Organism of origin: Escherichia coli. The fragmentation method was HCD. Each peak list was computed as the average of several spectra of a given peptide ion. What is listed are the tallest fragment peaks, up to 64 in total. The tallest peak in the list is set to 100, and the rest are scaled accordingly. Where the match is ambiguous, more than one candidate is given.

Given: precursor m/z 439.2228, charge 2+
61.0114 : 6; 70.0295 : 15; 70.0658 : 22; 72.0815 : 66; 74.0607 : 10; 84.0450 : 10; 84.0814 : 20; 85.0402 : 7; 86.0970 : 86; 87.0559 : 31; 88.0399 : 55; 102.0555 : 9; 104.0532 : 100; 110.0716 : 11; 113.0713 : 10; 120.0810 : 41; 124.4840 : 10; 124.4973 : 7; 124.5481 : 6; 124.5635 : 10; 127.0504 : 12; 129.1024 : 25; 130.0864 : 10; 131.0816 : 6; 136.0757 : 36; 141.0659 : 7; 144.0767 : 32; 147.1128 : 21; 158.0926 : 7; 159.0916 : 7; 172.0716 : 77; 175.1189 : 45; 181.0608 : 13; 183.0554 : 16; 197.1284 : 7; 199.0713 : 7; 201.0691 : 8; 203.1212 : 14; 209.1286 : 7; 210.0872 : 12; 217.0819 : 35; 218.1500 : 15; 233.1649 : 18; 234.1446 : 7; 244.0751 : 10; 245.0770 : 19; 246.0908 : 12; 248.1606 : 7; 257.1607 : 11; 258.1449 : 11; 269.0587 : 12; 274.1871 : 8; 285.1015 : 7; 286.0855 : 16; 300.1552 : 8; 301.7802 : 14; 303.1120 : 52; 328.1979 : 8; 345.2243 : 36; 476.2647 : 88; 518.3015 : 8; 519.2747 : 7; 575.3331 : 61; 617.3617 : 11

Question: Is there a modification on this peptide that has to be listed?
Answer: The answer is no.

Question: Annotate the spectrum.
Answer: 72.0815 -> immonium V; 87.0559 -> a1; 104.0532 -> immonium M; 144.0767 -> a2; 158.0926 -> y1-NH3; 172.0716 -> b2; 175.1189 -> y1; 257.1607 -> y2-NH3; 274.1871 -> y2; 285.1015 -> b3-H2O; 286.0855 -> b3-NH3; 303.1120 -> b3; 328.1979 -> y3-NH3; 345.2243 -> y3; 476.2647 -> y4; 575.3331 -> y5

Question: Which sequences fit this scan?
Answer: NGMVMAVR (0.99)